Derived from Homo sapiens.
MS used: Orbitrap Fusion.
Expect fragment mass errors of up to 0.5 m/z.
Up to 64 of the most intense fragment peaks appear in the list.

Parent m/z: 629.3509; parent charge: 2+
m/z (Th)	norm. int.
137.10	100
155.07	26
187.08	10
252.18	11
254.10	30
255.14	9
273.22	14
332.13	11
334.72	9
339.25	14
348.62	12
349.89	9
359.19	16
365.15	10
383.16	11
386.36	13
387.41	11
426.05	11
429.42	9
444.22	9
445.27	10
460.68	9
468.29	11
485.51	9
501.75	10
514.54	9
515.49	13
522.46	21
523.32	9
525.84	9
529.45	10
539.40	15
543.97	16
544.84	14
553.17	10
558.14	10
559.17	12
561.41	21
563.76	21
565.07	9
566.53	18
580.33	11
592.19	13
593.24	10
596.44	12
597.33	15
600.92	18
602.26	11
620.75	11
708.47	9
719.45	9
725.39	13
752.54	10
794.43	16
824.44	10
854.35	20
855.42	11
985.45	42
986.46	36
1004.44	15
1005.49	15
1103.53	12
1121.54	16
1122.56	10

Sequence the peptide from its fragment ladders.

At charge 2+, a precursor m/z of 629.3509 gives a neutral mass of 1256.687 Da.

y series from the C-terminal end, starting value H2O + H+ (19.018):
y ion 155.07: +136.05 = an unassigned stretch
y ion 254.10: +99.03 = V
y ion 383.16: +129.06 = E
y ion 539.40: +156.24 = a gap that fits R, or G + V (order open)
y ion 725.39: +185.99 = a gap that fits W, or A + D, or E + G, or S + V (order open)
y ion 854.35: +128.96 = E
y ion 985.45: +131.10 = M
y ion 1121.54: +136.09 = an unassigned stretch
Between the last y ion and the whole peptide (MH+): 136.15 = an unassigned stretch

Starting from a proton (1.007), the b series reads from the N-terminus:
b ion 273.22: +272.21 = an unassigned stretch
b ion 719.45: +446.23 = an unassigned stretch
b ion 1004.44: +284.99 = a gap that fits E + R, or V + W (order open)
b ion 1103.53: +99.09 = V
How far from the last b ion to MH+ minus water? 136.15 = an unassigned stretch

What the steps support is <gap 136.15><gap 136.09>ME<gap 185.99><gap 156.24>EV<gap 136.05>; they leave the rest open.

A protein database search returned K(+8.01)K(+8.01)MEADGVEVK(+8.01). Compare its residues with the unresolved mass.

Gap 136.15 -> K(+8.01) (136.109)
Gap 136.09 -> K(+8.01) (136.109)
Gap 185.99 -> AD (186.064)
Gap 156.24 -> GV (156.090)
Gap 136.05 -> K(+8.01) (136.109)
Total: 1256.686 Da calculated, 1256.687 Da from the precursor.

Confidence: 99%
Annotated peaks: 137.10 y1-H2O, 155.07 y1, 254.10 y2, 273.22 b2, 365.15 y3-H2O, 383.16 y3, 539.40 y5, 561.41 y10^2, 719.45 b6, 725.39 y7, 854.35 y8, 855.42 y8+i, 985.45 y9, 1004.44 b9, 1103.53 b10, 1121.54 y10, 1122.56 y10+i